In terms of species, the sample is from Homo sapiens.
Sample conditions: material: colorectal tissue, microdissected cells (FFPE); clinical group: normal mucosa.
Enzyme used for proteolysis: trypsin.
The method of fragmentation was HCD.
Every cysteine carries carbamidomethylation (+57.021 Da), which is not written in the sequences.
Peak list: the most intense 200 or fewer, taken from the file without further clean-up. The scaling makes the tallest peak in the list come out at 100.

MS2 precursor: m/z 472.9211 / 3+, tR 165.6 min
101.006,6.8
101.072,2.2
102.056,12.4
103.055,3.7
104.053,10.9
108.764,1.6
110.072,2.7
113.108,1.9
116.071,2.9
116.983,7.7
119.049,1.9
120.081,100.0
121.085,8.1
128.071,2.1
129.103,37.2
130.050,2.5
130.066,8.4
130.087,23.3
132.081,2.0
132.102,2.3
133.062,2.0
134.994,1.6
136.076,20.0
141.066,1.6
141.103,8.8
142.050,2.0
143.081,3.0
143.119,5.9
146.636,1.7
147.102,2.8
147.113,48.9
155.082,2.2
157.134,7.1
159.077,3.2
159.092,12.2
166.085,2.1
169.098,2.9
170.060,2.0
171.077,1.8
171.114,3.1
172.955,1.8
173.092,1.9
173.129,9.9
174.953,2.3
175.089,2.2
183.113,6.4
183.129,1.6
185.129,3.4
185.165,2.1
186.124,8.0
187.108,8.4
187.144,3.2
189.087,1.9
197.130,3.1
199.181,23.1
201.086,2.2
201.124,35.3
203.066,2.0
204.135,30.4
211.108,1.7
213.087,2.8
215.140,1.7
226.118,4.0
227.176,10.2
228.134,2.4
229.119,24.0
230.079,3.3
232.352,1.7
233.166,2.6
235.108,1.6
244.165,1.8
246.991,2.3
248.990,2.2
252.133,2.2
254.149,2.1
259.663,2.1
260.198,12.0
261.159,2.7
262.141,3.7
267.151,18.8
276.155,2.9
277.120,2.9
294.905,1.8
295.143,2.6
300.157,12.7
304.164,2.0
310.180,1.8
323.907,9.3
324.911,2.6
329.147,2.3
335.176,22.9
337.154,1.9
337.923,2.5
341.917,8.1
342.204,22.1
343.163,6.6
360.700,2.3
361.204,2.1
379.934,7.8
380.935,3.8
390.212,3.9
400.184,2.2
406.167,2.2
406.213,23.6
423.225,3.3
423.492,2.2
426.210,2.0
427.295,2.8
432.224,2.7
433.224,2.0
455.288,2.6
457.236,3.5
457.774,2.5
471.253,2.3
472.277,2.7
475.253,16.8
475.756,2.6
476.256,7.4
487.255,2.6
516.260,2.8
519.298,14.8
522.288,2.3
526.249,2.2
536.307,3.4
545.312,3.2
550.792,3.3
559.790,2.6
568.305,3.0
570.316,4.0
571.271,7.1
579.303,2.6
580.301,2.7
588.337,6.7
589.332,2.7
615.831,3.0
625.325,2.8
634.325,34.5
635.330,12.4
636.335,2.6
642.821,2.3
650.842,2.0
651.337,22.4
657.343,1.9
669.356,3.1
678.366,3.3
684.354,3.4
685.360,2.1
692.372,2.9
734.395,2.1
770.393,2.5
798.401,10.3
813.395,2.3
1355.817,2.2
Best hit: ILDIDNVDLAMGK (99%)
Precursor error: +6.0 ppm; Matched intensity: 36%; Protein match: Mitochondrial import inner membrane translocase subunit TIM44 (TIMM44, O43615); Protein positions: 369-381; Species: Homo sapiens; Observed mass: 1415.741 Da; Residues whose order the peaks leave open: none
Ion assignments:
104.053 → Imm-M
129.103 → y1-H2O
130.087 → y1-NH3
147.113 → y1
186.124 → y2-H2O
187.108 → y2-NH3
199.181 → a2
204.135 → y2
227.176 → b2
300.157 → int DLA
329.147 → int DNV
335.176 → y3
342.204 → b3
343.163 → int IDN
406.213 → y4
427.295 → a4
455.288 → b4
519.298 → y5
570.316 → b5
634.325 → y6
635.330 → y6 M+1
636.335 → y6 M+2
684.354 → b6
685.360 → b6 M+1